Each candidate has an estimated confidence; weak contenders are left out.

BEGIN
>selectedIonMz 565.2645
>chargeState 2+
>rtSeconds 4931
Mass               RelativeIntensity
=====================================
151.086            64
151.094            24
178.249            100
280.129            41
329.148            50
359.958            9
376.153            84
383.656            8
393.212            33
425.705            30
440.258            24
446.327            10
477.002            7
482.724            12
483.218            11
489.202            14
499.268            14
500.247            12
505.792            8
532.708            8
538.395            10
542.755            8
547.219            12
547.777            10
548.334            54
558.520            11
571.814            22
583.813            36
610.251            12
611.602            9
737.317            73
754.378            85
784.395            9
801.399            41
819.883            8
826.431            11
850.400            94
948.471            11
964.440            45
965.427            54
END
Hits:
1. M(+15.99)EVPTYLNF [0.99]
PTMs: oxidation on M1
Precursor error: -1.5 ppm
Share of listed intensity explained: 39%
Bond coverage: 4 of 8
Source protein: Lysosomal-associated transmembrane protein 5 (LAPTM5, Q13571)
Location: 156-164
Organism: Homo sapiens
Observed mass: 1128.514 Da
Residues whose order the peaks leave open: M1-V3, P4-Y6
Peak annotations:
| m/z | ion |
|---|---|
| 280.129 | y2 |
| 376.153 | b3 |
| 393.212 | y3 |
| 737.317 | b6 |
| 754.378 | y6 |
| 850.400 | b7 |
| 964.440 | b8 |

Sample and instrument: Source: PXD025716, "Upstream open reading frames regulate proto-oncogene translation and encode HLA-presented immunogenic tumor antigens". Organism(s): Homo sapiens. Conditions of this sample: material: CD34-enriched hematopoietic progenitor cells from mobilized blood; clinical group: benign (no hematological malignancy); extract: HLA class I peptides (W6/32 immunoaffinity); method: nano-LC-MS/MS, Orbitrap Fusion Lumos, CID, positive. The peptides under study were measured in the absence of a protease digestion step. Frag. method: CID.